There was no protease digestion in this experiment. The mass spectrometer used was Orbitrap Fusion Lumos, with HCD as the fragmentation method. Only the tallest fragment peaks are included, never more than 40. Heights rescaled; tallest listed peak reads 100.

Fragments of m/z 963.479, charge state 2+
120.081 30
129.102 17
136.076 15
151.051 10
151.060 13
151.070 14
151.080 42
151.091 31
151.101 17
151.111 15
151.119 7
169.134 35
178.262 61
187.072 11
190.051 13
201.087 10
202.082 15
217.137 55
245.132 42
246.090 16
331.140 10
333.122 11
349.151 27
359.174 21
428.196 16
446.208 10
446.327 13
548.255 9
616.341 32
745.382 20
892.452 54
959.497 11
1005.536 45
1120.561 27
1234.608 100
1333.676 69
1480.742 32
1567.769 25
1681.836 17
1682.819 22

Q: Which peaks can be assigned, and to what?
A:
120.081,imm(F)
187.072,int(GE)
201.087,y(2)-H2O
202.082,int(NS)
217.137,a(2)
245.132,b(2)
246.090,int(MN)
331.140,int(NSF-H2O)
333.122,int(MNS)
349.151,int(NSF)
359.174,b(3)
428.196,b(4)-H2O
446.208,b(4)
616.341,y(6)
745.382,y(7)
892.452,y(8)
1005.536,y(9)
1120.561,y(10)
1234.608,y(11)
1333.676,y(12)
1480.742,y(13)
1567.769,y(14)

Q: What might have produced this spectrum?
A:
* IMNSFVNDIFERIAGEA	99%

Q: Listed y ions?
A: y6, y7, y8, y9, y10, y11, y12, y13 and y14.

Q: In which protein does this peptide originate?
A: Histone H2B type 1-D (H2BC5, P58876), residues 62 to 78 (shared; other genes: 11).